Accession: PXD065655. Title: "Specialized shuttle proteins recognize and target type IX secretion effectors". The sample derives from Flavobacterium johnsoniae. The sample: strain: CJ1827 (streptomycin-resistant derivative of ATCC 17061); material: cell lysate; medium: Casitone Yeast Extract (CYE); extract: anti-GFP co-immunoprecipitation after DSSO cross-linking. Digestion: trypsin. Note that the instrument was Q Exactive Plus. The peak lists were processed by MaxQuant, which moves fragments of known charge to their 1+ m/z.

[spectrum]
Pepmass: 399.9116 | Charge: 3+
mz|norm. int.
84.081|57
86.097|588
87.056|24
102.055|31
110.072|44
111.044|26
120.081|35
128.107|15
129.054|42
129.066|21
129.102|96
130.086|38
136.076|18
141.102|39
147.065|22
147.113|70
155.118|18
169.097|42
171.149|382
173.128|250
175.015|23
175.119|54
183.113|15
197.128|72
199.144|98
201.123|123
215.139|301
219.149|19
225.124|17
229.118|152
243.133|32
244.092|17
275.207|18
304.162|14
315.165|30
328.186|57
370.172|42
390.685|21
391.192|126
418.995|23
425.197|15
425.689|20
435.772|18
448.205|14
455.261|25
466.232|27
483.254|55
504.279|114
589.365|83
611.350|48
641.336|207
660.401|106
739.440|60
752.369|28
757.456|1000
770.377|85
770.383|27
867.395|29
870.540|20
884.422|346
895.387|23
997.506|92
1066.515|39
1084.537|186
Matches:
1. VVEIPASNLKK (0.99)
Formula: C54H96N14O16
Calculated mass: 1196.7129 Da
Error: +0.1 ppm
Intensity explained: 63%
Backbone bonds with an ion: 7 of 10
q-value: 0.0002
Taxon: Flavobacterium johnsoniae
Identified fragments: 147.113: y1; 275.207: y2; 589.365: y5; 660.401: y6; 757.456: y7; 870.540: y8; 435.772: y8^2+; 199.144: b2; 328.186: b3; 129.102: y1-H2O; 130.086: y1-NH3; 739.440: y7-H2O; 171.149: a2; 141.102: int. PA-CO; 169.097: int. PA; 201.123: int. VE-CO; 215.139: int. EI-CO; 225.124: int. EI-H2O; 229.118: int. VE; 243.133: int. EI; 315.165: int. SNL; 370.172: int. PASN; 483.254: int. PASNL; 611.350: int. PASNLK; 84.081: imm(K-NH3); 86.097: imm(L/I); 87.056: imm(N); 102.055: imm(E)